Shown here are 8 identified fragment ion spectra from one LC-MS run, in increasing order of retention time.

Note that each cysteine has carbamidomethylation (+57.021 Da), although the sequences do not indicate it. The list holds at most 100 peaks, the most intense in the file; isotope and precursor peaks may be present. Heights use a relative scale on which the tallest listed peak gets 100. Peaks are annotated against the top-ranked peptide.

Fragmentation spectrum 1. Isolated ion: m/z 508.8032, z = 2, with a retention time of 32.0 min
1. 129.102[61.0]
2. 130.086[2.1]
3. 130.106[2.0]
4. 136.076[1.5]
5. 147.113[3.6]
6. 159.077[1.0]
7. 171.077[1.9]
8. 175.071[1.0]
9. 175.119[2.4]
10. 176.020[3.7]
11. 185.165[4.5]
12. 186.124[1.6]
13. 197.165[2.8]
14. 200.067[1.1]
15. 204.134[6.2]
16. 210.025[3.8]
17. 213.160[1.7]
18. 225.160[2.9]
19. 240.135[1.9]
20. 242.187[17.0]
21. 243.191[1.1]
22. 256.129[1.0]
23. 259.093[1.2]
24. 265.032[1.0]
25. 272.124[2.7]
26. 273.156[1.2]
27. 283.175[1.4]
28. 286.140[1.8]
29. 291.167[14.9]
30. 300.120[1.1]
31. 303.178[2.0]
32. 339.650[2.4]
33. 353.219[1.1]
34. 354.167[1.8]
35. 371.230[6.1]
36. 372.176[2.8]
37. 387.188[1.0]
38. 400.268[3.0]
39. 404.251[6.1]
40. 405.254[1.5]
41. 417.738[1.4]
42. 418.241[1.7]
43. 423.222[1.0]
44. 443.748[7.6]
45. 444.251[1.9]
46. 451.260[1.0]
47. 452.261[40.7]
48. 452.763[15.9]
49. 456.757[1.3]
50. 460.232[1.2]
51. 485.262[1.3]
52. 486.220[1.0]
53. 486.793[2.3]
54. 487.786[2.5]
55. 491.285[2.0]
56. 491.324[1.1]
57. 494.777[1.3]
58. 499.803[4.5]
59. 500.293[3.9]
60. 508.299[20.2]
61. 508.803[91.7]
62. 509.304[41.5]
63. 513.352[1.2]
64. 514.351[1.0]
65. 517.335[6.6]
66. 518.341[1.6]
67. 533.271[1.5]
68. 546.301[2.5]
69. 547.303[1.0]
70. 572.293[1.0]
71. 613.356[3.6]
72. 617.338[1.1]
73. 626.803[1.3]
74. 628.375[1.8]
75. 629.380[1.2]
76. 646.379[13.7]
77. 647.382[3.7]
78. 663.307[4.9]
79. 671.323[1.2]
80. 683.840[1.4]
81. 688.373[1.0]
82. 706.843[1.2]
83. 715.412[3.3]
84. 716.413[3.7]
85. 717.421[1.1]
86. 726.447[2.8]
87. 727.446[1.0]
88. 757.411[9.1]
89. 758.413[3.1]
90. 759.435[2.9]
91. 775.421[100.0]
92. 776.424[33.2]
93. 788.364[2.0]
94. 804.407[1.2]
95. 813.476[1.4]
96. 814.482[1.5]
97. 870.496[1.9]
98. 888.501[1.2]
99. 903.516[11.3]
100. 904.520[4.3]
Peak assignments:
147.11 → y1+
204.13 → y2+
291.17 → y3+
404.25 → y4+
517.34 → y5+
646.38 → y6+
775.42 → y7+
903.52 → y8+
452.26 → y8++
242.19 → b2+
371.23 → b3+
613.36 → b5+
726.45 → b6+
813.48 → b7+
870.50 → b8+
129.10 → y1-H2O+
130.09 → y1-NH3+
186.12 → y2-H2O+
273.16 → y3-H2O+
757.41 → y7-H2O+
443.75 → y8-NH3++
225.16 → b2-NH3+
353.22 → b3-H2O+
499.80 → parent-H2O++
500.29 → parent-NH3++
508.80 → parent++
259.09 → int. EE
354.17 → int. EEL-H2O
372.18 → int. EEL
387.19 → int. KEE
485.26 → int. EELL
130.11 → y1-H2O+ isotope
243.19 → b2+ isotope
405.25 → y4+ isotope
444.25 → y8-NH3++ isotope
452.76 → y8++ isotope
509.30 → parent++ isotope
518.34 → y5+ isotope
647.38 → y6+ isotope
727.45 → b6+ isotope
758.41 → y7-H2O+ isotope
776.42 → y7+ isotope
814.48 → b7+ isotope
904.52 → y8+ isotope
Suggested sequence: LKEELLSGK [confident, 99%]
Monoisotopic mass: 1015.5914 Da
Bonds covered: 8 of 8

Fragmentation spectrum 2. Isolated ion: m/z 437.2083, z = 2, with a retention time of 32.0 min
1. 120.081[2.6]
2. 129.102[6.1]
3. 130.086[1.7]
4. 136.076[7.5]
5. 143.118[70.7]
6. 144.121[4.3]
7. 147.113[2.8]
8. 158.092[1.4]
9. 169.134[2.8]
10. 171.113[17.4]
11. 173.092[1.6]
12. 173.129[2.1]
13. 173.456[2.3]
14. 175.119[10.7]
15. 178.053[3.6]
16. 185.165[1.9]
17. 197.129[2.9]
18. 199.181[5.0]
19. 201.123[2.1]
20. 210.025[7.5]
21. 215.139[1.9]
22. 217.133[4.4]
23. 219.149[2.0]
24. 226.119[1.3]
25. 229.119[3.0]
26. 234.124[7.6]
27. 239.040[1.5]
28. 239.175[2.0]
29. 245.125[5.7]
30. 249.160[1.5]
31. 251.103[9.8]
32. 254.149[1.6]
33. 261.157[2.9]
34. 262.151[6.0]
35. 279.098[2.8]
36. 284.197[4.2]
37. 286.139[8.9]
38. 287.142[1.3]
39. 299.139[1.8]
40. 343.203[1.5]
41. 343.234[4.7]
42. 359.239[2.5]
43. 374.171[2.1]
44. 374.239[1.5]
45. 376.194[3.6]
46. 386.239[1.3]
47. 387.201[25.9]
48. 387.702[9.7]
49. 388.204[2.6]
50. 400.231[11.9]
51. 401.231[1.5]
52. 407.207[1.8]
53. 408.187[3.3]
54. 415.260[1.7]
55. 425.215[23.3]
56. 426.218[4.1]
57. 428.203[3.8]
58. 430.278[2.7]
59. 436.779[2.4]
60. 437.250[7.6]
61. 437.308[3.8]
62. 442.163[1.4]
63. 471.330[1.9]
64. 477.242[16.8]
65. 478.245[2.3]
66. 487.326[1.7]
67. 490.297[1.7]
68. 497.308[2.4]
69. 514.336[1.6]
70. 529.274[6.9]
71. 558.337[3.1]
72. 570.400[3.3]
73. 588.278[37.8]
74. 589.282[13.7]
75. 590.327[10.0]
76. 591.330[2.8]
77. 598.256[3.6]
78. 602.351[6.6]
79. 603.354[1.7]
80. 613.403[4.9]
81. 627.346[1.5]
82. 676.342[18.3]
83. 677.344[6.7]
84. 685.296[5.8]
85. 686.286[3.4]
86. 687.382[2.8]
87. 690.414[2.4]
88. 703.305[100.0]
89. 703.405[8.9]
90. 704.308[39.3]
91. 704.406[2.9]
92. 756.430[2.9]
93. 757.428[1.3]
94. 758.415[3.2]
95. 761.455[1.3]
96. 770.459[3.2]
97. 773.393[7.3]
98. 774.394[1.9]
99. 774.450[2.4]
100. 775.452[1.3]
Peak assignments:
175.12 → y1+
262.15 → y2+
425.22 → y3+
588.28 → y4+
703.31 → y5+
171.11 → b2+
286.14 → b3+
158.09 → y1-NH3+
245.13 → y2-NH3+
407.21 → y3-H2O+
408.19 → y3-NH3+
685.30 → y5-H2O+
143.12 → a2+
428.20 → parent-H2O++
201.12 → int. LD-CO
229.12 → int. LD
251.10 → int. YS
279.10 → int. DY
442.16 → int. DYY
136.08 → immonium Y
144.12 → a2+ isotope
287.14 → b3+ isotope
426.22 → y3+ isotope
589.28 → y4+ isotope
704.31 → y5+ isotope
Suggested sequence: GLDYYSR [confident, 99%]
Monoisotopic mass: 872.4028 Da
Bonds covered: 5 of 6

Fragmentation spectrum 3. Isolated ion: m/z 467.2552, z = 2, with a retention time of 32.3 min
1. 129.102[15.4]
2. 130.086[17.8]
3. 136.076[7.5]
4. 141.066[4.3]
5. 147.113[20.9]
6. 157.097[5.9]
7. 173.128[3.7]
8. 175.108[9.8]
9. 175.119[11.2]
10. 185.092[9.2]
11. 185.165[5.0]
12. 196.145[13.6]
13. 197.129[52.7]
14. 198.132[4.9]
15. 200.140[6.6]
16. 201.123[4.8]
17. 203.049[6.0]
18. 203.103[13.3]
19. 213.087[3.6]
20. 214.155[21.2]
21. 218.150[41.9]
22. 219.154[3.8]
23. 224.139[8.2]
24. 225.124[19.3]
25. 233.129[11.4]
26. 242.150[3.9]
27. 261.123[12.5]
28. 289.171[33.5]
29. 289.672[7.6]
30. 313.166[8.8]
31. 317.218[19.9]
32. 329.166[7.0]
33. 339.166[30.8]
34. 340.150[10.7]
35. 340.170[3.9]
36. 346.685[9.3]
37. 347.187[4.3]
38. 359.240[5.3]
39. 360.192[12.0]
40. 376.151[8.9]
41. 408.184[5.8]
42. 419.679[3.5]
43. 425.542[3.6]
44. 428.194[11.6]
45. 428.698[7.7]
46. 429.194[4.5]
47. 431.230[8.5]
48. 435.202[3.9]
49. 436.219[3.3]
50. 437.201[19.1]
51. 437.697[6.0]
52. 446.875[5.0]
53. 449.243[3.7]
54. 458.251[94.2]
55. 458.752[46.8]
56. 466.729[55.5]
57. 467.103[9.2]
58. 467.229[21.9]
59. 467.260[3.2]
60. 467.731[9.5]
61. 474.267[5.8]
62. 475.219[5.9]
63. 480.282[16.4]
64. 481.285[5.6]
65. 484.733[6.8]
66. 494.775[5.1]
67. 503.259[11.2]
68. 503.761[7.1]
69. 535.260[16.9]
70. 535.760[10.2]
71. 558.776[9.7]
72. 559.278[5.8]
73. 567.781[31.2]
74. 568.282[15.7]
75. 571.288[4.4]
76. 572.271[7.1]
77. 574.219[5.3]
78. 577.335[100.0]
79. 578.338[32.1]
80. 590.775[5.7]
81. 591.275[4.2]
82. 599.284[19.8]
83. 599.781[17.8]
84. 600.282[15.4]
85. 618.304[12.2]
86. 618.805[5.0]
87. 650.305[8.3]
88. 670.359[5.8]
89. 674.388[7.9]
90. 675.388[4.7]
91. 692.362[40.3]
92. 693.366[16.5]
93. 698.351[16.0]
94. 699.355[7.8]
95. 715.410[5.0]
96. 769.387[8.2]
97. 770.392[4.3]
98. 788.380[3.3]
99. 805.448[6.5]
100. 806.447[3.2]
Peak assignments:
147.11 → y1+
218.15 → y2+
317.22 → y3+
480.28 → y4+
577.34 → y5+
289.17 → y5++
692.36 → y6+
346.69 → y6++
805.45 → y7+
242.15 → b2+
129.10 → y1-H2O+
130.09 → y1-NH3+
200.14 → y2-H2O+
201.12 → y2-NH3+
224.14 → b2-H2O+
225.12 → b2-NH3+
339.17 → b3-H2O+
340.15 → b3-NH3+
436.22 → b4-H2O+
437.20 → b4-NH3+
599.28 → b5-H2O+
698.35 → b6-H2O+
769.39 → b7-H2O+
214.16 → a2+
458.25 → parent-H2O++
185.09 → int. DP-CO
213.09 → int. DP
233.13 → int. PY-CO
261.12 → int. PY
360.19 → int. PYV
376.15 → int. DPY
431.23 → int. PYVA
475.22 → int. DPYV
136.08 → immonium Y
219.15 → y2+ isotope
289.67 → y5++ isotope
340.17 → b3-H2O+ isotope
347.19 → y6++ isotope
458.75 → parent-H2O++ isotope
481.29 → y4+ isotope
578.34 → y5+ isotope
600.28 → b5-H2O+ isotope
693.37 → y6+ isotope
699.36 → b6-H2O+ isotope
770.39 → b7-H2O+ isotope
806.45 → y7+ isotope
Suggested sequence: QLDPYVAK [confident, 99%]
Monoisotopic mass: 932.4967 Da
Bonds covered: 7 of 7

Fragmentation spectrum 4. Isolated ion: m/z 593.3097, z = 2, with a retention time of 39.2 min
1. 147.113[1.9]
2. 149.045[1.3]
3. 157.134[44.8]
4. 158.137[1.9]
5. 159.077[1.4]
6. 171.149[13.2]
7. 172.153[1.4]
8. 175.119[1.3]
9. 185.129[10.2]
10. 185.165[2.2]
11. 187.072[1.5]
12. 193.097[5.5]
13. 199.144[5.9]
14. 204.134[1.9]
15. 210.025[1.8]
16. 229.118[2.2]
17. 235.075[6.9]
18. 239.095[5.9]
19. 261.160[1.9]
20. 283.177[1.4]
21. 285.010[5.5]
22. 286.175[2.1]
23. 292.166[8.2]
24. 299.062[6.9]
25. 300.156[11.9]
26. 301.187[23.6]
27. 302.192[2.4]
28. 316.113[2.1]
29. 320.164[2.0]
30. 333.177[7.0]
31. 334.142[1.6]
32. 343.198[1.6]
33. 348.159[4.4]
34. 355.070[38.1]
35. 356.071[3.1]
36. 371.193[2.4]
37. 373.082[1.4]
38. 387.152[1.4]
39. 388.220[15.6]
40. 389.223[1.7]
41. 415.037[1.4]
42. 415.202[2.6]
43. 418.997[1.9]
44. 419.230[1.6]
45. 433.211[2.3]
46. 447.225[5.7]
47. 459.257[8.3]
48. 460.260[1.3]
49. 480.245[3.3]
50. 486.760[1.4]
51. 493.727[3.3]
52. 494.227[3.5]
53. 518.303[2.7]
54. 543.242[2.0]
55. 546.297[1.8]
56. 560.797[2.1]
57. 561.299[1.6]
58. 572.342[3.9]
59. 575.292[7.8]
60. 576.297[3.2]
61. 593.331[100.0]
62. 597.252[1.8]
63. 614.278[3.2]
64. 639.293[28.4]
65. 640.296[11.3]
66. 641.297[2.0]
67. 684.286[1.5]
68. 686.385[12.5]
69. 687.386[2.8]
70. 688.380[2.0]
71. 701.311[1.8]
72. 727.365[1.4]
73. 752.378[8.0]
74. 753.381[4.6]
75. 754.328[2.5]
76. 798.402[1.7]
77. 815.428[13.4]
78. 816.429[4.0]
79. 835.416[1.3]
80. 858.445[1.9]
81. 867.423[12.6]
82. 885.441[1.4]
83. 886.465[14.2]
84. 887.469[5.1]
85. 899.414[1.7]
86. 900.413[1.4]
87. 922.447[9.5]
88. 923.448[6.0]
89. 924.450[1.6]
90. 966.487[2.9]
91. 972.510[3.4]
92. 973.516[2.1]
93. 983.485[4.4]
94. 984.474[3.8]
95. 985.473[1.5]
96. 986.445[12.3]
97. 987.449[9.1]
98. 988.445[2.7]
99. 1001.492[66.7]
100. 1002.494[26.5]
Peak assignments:
147.11 → y1+
204.13 → y2+
301.19 → y3+
388.22 → y4+
459.26 → y5+
572.34 → y6+
686.39 → y7+
815.43 → y8+
886.47 → y9+
1001.49 → y10+
185.13 → b2+
300.16 → b3+
371.19 → b4+
614.28 → b6+
727.37 → b7+
798.40 → b8+
885.44 → b9+
283.18 → y3-H2O+
983.49 → y10-H2O+
984.47 → y10-NH3+
597.25 → b6-NH3+
867.42 → b9-H2O+
157.13 → a2+
343.20 → a4+
159.08 → int. AS
187.07 → int. DA
229.12 → int. ID
316.11 → int. DAE
158.14 → a2+ isotope
302.19 → y3+ isotope
389.22 → y4+ isotope
460.26 → y5+ isotope
687.39 → y7+ isotope
816.43 → y8+ isotope
887.47 → y9+ isotope
985.47 → y10-NH3+ isotope
1002.49 → y10+ isotope
Suggested sequence: AIDAENLASPGK [confident, 99%]
Monoisotopic mass: 1184.6037 Da
Bonds covered: 10 of 11

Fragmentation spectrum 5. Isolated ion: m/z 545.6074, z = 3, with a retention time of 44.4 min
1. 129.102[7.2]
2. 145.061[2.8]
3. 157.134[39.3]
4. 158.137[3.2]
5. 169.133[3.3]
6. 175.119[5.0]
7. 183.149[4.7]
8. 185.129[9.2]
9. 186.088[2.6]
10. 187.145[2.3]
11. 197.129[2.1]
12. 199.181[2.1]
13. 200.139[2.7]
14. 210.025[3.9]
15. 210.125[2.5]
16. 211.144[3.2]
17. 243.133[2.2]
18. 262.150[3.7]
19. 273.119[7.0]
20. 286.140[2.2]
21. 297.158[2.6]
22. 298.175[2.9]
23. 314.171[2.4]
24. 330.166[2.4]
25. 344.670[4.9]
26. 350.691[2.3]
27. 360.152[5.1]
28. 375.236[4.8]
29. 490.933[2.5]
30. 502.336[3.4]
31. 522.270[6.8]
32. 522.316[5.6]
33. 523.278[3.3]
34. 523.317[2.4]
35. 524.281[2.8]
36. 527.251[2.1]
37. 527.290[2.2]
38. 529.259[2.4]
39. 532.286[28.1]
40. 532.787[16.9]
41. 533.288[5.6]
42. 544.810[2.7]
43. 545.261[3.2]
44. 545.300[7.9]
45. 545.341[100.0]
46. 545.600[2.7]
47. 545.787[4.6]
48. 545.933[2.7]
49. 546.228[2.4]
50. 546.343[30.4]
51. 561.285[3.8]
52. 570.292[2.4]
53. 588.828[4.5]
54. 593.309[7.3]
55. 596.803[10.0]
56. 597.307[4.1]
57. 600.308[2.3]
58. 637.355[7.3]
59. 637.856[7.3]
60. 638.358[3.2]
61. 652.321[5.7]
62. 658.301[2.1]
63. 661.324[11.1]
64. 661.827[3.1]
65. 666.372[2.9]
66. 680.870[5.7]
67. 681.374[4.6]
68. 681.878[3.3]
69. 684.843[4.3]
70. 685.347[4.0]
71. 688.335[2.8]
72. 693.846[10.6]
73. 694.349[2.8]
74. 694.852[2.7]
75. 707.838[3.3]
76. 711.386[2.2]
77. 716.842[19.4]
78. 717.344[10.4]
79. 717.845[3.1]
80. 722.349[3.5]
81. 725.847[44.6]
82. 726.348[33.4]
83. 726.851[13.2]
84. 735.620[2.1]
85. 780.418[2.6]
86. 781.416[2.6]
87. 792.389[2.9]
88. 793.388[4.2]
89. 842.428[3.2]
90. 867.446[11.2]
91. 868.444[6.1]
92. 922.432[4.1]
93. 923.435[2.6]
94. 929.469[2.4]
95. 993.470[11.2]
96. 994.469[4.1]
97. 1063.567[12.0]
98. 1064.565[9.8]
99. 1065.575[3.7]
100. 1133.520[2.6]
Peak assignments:
175.12 → y1+
262.15 → y2+
375.24 → y3+
522.27 → y4+
593.31 → y5+
297.16 → y5++
722.35 → y6+
793.39 → y7+
922.43 → y8+
993.47 → y9+
561.29 → y10++
596.80 → y11++
661.32 → y12++
725.85 → y13++
185.13 → b2+
314.17 → b3+
842.43 → b8+
929.47 → y9-CH4SO+
652.32 → y12-H2O++
693.85 → y13-CH4SO++
716.84 → y13-H2O++
157.13 → a2+
200.14 → int. AK
243.13 → int. IE
158.14 → a2+ isotope
523.28 → y4+ isotope
597.31 → y11++ isotope
661.83 → y12++ isotope
694.35 → y13-CH4SO++ isotope
694.85 → y13-CH4SO++ 2nd isotope
717.34 → y13-H2O++ isotope
717.85 → y13-H2O++ 2nd isotope
726.35 → y13++ isotope
726.85 → y13++ 2nd isotope
923.44 → y8+ isotope
994.47 → y9+ isotope
Suggested sequence: AIEEAKAEAEAM[Oxidation]LSR [confident, 99%]
Monoisotopic mass: 1633.7981 Da
Bonds covered: 13 of 14
Looks chimeric with: SGQSPLPVSNGSPHIR (3+), giving b2+ 145.06, b3+ 273.12, b4+ 360.15, y4+ 522.32, b6+ 570.29, y6+ 666.37, y8+ 867.45, y10+ 1063.57

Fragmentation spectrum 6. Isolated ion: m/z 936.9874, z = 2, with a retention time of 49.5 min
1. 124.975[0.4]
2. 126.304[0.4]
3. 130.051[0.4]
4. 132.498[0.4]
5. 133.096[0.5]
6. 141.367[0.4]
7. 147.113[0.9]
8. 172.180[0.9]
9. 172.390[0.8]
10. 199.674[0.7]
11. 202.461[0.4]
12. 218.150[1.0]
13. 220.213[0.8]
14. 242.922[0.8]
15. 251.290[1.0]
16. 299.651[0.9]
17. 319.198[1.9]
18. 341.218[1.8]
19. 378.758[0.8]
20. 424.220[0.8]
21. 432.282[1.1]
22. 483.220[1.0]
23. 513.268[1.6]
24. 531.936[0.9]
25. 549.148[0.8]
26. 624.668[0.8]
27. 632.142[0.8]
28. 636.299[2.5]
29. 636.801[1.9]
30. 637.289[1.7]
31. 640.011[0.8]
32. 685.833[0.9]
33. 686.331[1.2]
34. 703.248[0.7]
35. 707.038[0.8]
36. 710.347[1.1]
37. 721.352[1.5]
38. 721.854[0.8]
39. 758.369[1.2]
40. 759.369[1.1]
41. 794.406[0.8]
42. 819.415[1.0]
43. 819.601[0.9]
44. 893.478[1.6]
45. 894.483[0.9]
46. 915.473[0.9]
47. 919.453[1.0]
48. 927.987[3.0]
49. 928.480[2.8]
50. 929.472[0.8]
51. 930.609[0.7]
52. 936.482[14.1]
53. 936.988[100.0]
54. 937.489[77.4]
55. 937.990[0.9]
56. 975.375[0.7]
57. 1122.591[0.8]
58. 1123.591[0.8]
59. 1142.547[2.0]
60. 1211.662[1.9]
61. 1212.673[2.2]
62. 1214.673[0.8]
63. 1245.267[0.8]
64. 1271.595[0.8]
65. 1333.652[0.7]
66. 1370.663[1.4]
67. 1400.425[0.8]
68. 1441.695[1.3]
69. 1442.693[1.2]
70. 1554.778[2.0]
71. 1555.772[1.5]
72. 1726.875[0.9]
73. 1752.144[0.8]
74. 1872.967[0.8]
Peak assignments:
147.11 → y1+
218.15 → y2+
319.20 → y3+
432.28 → y4+
686.33 → b7+
1142.55 → b11+
1271.60 → b12+
636.30 → b12++
1370.66 → b13+
685.83 → b13++
1441.70 → b14+
721.35 → b14++
1554.78 → b15+
1726.88 → b17+
819.42 → b16-H2O++
927.99 → parent-H2O++
936.99 → parent++
1872.97 → parent+
636.80 → b12++ isotope
721.85 → b14++ isotope
937.49 → parent++ isotope
937.99 → parent++ 2nd isotope
1442.69 → b14+ isotope
1555.77 → b15+ isotope
Suggested sequence: LAAEEATNRADEVALTAK [probable, 90%]
Monoisotopic mass: 1871.9589 Da
Bonds covered: 8 of 17

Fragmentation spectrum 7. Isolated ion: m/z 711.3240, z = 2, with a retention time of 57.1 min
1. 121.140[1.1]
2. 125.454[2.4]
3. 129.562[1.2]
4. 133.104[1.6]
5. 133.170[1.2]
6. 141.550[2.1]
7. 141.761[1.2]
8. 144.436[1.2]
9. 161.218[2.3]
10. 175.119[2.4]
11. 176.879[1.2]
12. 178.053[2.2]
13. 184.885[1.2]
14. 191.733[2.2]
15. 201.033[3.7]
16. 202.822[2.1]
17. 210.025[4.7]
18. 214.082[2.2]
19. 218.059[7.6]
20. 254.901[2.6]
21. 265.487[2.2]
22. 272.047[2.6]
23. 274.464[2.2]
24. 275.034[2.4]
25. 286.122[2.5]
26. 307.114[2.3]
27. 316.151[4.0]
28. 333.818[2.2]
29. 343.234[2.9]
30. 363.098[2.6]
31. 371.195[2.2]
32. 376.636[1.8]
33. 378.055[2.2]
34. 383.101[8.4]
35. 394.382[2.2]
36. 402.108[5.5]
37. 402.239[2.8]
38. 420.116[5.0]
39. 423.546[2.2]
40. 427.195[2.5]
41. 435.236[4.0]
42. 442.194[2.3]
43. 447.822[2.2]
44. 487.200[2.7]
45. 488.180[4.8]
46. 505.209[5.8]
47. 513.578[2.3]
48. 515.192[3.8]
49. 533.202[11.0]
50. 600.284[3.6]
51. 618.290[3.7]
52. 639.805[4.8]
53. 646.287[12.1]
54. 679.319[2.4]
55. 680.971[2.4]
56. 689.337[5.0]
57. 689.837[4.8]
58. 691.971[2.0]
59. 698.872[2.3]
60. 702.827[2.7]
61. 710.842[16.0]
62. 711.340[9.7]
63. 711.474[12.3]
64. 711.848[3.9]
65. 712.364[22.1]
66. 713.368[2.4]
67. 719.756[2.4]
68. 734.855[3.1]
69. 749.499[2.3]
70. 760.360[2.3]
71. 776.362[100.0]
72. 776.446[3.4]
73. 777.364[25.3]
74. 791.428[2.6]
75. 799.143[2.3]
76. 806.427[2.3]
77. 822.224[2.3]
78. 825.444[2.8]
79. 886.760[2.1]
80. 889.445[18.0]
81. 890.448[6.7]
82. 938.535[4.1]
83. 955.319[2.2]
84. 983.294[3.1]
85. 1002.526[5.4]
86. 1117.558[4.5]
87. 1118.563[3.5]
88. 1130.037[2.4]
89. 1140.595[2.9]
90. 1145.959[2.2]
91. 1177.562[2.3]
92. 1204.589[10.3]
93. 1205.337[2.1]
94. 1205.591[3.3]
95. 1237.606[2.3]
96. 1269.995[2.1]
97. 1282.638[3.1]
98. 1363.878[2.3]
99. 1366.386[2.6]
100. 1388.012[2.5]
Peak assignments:
175.12 → y1+
435.24 → y3+
776.36 → y6+
889.45 → y7+
1002.53 → y8+
1117.56 → y9+
1204.59 → y10+
218.06 → b2+
420.12 → b4+
533.20 → b5+
646.29 → b6+
712.36 → y6-CH4SO+
825.44 → y7-CH4SO+
938.54 → y8-CH4SO+
1140.60 → y10-CH4SO+
402.11 → b4-H2O+
515.19 → b5-H2O+
505.21 → a5+
618.29 → a6+
316.15 → int. SDL
363.10 → int. CSD
713.37 → y6-CH4SO+ isotope
777.36 → y6+ isotope
890.45 → y7+ isotope
1118.56 → y9+ isotope
1205.59 → y10+ isotope
Suggested sequence: GCSDLLPEDM[Oxidation]LR [confident, 99%]
Monoisotopic mass: 1420.6327 Da
Bonds covered: 7 of 11

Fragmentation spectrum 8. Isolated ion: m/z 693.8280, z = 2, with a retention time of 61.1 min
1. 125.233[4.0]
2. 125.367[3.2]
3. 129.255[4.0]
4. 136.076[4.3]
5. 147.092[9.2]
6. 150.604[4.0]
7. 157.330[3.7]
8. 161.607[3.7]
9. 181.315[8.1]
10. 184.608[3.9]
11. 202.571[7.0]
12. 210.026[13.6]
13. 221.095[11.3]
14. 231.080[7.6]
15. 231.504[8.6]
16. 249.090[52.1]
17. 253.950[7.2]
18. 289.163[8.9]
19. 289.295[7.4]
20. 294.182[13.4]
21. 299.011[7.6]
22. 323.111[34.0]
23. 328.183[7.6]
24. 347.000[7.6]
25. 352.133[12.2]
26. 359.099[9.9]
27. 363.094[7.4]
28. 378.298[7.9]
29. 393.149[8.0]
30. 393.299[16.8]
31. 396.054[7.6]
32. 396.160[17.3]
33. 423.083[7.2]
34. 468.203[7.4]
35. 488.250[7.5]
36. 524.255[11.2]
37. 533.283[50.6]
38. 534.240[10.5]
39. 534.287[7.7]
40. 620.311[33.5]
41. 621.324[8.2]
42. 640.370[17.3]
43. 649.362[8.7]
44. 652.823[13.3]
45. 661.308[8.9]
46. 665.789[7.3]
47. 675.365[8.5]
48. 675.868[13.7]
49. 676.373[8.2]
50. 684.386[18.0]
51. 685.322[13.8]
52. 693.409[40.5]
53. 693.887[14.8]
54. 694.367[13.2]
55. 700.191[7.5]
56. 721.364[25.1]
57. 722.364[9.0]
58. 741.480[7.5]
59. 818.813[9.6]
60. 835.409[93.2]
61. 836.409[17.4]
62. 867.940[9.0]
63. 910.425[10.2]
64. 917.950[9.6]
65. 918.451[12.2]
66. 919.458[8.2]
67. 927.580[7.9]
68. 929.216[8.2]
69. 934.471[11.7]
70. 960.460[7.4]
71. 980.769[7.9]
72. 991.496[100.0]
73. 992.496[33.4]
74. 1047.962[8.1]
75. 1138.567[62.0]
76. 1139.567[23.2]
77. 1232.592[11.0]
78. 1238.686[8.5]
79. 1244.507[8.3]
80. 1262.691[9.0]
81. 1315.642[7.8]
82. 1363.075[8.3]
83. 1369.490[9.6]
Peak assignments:
289.16 → y3+
533.28 → y5+
620.31 → y6+
721.36 → y7+
835.41 → y8+
934.47 → y9+
991.50 → y10+
1138.57 → y11+
249.09 → b2+
396.16 → b3+
231.08 → b2-H2O+
488.25 → b5-CH4SO+
534.24 → b5-H2O+
221.10 → a2+
685.32 → parent-NH3++
534.29 → y5+ isotope
722.36 → y7+ isotope
836.41 → y8+ isotope
992.50 → y10+ isotope
1139.57 → y11+ isotope
Suggested sequence: M[Oxidation]TFGVNTSPFGGR [confident, 99%]
Monoisotopic mass: 1385.6398 Da
Bonds covered: 8 of 12

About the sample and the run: Sample origin: Dehalococcoides mccartyi CBDB1. The study examines how the proteome and the lysine acetylome of the organohalide-respiring bacterium Dehalococcoides mccartyi strain CBDB1 change across growth phases when it grows on 1,2,3-trichlorobenzene. Triplicate cultures were harvested in exponential and stationary phase. A second experiment also covered the inoculum and a control culture without electron acceptor, alongside transcript quantification of reductive dehalogenase genes. Urea lysis with freeze/thaw and sonication, DTT/IAA, trypsin digestion, C18 desalting; acetyl-lysine peptides enriched with PTMScan antibody beads; nanoLC C18 100 min gradient, Orbitrap Fusion or Q Exactive HF, HCD data-dependent acquisition. Recorded for this sample: strain: CBDB1; material: cells; medium: carbonate-buffered synthetic medium with acetate, hydrogen and 1,2,3-trichlorobenzene. Proteins were subjected to digestion with trypsin.